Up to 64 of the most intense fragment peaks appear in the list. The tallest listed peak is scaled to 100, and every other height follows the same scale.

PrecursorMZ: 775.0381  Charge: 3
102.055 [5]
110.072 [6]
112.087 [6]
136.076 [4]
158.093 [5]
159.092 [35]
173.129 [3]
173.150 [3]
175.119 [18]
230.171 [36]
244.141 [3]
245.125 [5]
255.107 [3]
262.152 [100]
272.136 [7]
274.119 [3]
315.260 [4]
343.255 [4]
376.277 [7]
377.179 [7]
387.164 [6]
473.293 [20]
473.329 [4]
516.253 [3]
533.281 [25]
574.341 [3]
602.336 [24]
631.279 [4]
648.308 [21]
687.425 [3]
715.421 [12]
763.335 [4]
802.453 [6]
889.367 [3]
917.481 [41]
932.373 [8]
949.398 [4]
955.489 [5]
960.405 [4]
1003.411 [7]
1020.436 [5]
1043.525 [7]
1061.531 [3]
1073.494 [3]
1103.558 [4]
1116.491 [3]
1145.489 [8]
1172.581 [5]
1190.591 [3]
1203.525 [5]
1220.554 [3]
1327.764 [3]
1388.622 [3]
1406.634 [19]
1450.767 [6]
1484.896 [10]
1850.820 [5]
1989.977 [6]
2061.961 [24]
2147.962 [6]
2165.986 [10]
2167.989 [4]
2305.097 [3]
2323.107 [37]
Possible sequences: {"(tmt)-KDELSDWSLAGEDDRDSR": "confident"}
Modified residues: a TMT 6/10/11-plex tag on the N-terminus | Formula: C93[13C]4H152N27[15N]O38 | Precursor mass error: -0.1 ppm | Explained intensity: 82% | Backbone bonds with an ion: 15 of 17 | Source protein: RNA-binding protein FXR1 (FXR1, P51114) | Position in protein: 416-433 | Neutral mass: 2322.092 Da | Residues whose order the peaks leave open: K1-D2, G11-E12
Ions assigned:
102.055 [5] [immonium E]
110.072 [6] [?]
112.087 [6] [immonium R-NH3]
136.076 [4] [?]
158.093 [5] [y1-NH3]
159.092 [35] [immonium W]
173.129 [3] [?]
173.150 [3] [?]
175.119 [18] [y1]
230.171 [36] [intact tag]
244.141 [3] [y2-H2O]
245.125 [5] [y2-NH3]
255.107 [3] [?]
262.152 [100] [y2]
272.136 [7] [int(DR)]
274.119 [3] [int(WS)]
315.260 [4] [?]
343.255 [4] [?]
376.277 [7] [?]
377.179 [7] [y3]
387.164 [6] [int(DDR)]
473.293 [20] [b2]
473.329 [4] [?]
516.253 [3] [y4-NH3]
533.281 [25] [y4]
574.341 [3] [a3]
602.336 [24] [b3]
631.279 [4] [y5-NH3]
648.308 [21] [y5]
687.425 [3] [a4]
715.421 [12] [b4]
763.335 [4] [y6]
802.453 [6] [b5]
889.367 [3] [?]
917.481 [41] [b6]
932.373 [8] [y8-NH3]
949.398 [4] [y8]
955.489 [5] [?]
960.405 [4] [?]
1003.411 [7] [y9-NH3]
1020.436 [5] [y9]
1043.525 [7] [?]
1061.531 [3] [?]
1073.494 [3] [?]
1103.558 [4] [b7]
1116.491 [3] [y10-NH3]
1145.489 [8] [?]
1172.581 [5] [b8-H2O]
1190.591 [3] [b8]
1203.525 [5] [y11-NH3]
1220.554 [3] [y11]
1327.764 [3] [?]
1388.622 [3] [y12-H2O]
1406.634 [19] [y12]
1450.767 [6] [?]
1484.896 [10] [?]
1850.820 [5] [y16]
1989.977 [6] [?]
2061.961 [24] [b16]
2147.962 [6] [?]
2165.986 [10] [?]
2167.989 [4] [?]
2305.097 [3] [?]
2323.107 [37] [precursor]

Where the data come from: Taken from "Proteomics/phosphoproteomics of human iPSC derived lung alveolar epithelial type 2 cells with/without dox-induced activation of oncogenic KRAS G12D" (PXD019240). The sample was prepared from Homo sapiens. The proteins underwent trypsin digestion. The peptides were measured on Q Exactive HF-X. Fragment m/z values are singly charged equivalents where a charge could be assigned, and as recorded otherwise.